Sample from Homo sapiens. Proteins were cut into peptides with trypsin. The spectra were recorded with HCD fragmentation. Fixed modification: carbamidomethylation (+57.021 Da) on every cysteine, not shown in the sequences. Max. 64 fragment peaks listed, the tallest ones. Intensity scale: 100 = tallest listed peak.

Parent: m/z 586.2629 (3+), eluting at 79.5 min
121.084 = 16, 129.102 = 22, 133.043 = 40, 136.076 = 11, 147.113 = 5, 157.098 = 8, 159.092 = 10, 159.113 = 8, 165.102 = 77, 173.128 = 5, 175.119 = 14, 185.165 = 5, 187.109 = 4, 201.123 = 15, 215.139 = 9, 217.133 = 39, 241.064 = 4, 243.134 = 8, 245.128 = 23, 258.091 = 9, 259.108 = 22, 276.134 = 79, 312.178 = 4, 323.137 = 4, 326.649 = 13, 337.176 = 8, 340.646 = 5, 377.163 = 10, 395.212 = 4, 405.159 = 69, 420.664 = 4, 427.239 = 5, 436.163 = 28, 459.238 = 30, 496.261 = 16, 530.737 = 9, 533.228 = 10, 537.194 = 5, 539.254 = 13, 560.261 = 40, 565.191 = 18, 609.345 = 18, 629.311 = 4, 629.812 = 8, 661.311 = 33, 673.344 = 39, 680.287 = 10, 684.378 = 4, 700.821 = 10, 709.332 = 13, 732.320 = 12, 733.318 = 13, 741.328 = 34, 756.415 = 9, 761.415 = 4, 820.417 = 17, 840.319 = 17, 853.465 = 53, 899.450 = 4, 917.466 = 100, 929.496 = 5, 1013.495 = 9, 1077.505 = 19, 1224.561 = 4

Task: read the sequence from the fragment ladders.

The 3+ precursor at m/z 586.2629 corresponds to a neutral mass of 1755.767 Da.

Series: y; read from: C-terminus; start: water plus a proton (19.018):
y1 175.119: +156.101 = R
y2 312.178: +137.059 = H
y4 560.261: +248.083 = tentatively M(+15.99) + T, order unknown
y5 673.344: +113.083 = L/I
y6 820.417: +147.073 = F
y7 917.466: +97.049 = P
y8 1077.505: +160.039 = C(+57.02)
y9 1224.561: +147.056 = F
Step from the last y ion to MH+: 532.21 = a stretch of undetermined residues

b-ion ladder, read starting at the N-terminus, from a single proton (1.007):
b2 276.134: +275.127 = tentatively F + Q, or K + M(+15.99), order unknown
b3 436.163: +160.029 = C(+57.02)
b5 680.287: +244.124 = tentatively F + P, or L/I + M, order unknown
b6 840.319: +160.032 = C(+57.02)

b 436.163 plus y 1224.561 differs from the neutral mass plus two protons by 97.06 = P

So far the sequence reads <gap 275.127>CPFCPFL<gap 248.083>HR, with masses in place of the unread parts. Leu and Ile weigh the same, so both are written L.

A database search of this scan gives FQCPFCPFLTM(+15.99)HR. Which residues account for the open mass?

275.127 = FQ (calculated 275.127)
248.083 = TM(+15.99) (calculated 248.083)
The whole peptide comes to 1755.768 Da, against 1755.767 measured.

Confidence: very strong
Annotation: 175.119: y(1); 312.178: y(2); 560.261: y(4); 673.344: y(5); 337.176: y(5)++; 820.417: y(6); 917.466: y(7); 459.238: y(7)++; 1077.505: y(8); 539.254: y(8)++; 1224.561: y(9); 661.311: y(10)++; 741.328: y(11)++; 276.134: b(2); 436.163: b(3); 680.287: b(5); 840.319: b(6); 395.212: y(3)-CH4SO; 496.261: y(4)-CH4SO; 609.345: y(5)-CH4SO; 756.415: y(6)-CH4SO; 853.465: y(7)-CH4SO; 899.450: y(7)-H2O; 427.239: y(7)-CH4SO++; 1013.495: y(8)-CH4SO; 530.737: y(8)-NH3++; 629.311: y(10)-CH4SO++; 709.332: y(11)-CH4SO++; 732.320: y(11)-H2O++; 259.108: b(2)-NH3; 215.139: int LT; 217.133: int PF-CO; 245.128: int PF; 258.091: int CP; 405.159: int CPF; 565.191: int CPFC; 133.043: C(cam) immonium